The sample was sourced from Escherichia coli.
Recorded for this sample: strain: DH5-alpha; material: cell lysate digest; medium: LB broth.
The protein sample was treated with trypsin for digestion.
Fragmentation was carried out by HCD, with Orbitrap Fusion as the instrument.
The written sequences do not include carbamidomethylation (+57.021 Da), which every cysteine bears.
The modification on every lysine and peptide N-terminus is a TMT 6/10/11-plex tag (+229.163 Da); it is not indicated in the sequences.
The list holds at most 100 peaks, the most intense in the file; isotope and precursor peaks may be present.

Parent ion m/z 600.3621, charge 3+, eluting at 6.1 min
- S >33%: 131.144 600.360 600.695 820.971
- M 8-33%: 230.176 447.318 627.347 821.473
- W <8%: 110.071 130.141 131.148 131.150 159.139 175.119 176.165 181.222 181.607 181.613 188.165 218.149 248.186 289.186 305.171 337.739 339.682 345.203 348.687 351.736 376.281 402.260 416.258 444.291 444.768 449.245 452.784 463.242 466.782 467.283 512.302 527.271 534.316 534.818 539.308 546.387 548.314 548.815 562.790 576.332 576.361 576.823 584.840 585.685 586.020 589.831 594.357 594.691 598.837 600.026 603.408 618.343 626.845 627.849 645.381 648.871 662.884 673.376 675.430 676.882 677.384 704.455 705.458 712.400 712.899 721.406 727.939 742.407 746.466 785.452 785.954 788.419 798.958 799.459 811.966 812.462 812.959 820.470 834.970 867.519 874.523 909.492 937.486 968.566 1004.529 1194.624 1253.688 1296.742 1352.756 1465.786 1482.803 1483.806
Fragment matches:
376.281,y1
447.318,y2
546.387,y3
603.408,y4
704.455,y5
867.519,y6
968.566,y7
727.939,y9^2
345.203,b1
351.736,b2^2
416.258,b3^2
466.782,b4^2
548.314,b5^2
1253.688,b7
627.347,b7^2
1352.756,b8
676.882,b8^2
712.400,b9^2
539.308,b5-H2O^2
589.831,b6-H2O^2
618.343,b7-H2O^2
594.357,p-H2O^3
600.360,p^3
130.141,reporter ion
131.144,reporter ion
131.148,reporter ion
131.150,reporter ion
467.283,b4^2 13C
548.815,b5^2 13C
594.691,p-H2O^3 13C
600.695,p^3 13C
627.849,b7^2 13C
677.384,b8^2 13C
705.458,y5 13C
712.899,b9^2 13C
Proposed peptides:
* DKETYTGVAK, probability 99%
Modified residues: only the fixed ones
Monoisotopic mass: 1798.0445 Da
Cleavages seen: 9 of 9
Protein: sn-glycerol-3-phosphate-binding periplasmic protein UgpB (ugpB, P0AG81)
Location: 317-326
Residues whose order the peaks leave open: none